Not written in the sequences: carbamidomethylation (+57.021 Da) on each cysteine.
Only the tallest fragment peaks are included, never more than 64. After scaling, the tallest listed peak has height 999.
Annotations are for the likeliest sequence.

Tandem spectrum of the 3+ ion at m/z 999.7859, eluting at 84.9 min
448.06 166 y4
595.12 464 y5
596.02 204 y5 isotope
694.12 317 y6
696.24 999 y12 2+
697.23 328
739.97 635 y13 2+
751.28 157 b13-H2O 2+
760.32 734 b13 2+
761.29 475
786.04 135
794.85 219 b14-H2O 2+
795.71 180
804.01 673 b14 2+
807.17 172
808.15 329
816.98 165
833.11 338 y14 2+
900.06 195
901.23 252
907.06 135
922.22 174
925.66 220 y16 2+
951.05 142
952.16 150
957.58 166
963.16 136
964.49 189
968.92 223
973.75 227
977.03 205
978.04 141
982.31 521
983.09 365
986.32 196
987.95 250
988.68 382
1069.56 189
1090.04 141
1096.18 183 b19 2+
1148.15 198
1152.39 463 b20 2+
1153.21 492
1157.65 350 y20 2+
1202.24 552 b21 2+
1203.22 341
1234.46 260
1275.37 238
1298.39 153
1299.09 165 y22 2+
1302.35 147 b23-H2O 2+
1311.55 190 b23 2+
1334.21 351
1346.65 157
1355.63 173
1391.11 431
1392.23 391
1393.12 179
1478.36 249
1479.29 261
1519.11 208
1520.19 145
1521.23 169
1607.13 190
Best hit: LTEGPWTDTM[Oxidation]ANWSPDGEWIVFASDR
Assignment confidence: very likely
Other candidates: n/a
Modified residues: oxidation on M10; Formula: C134H189N33O44S; Calculated mass: 2996.3287 Da; Mass error: +2.4 ppm; Explained intensity: 40%; Neutral mass: 2996.336 Da

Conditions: Peptides were produced with trypsin as the protease. Fragmentation = CID. Fragment masses are of low resolution, good to about 0.5 m/z.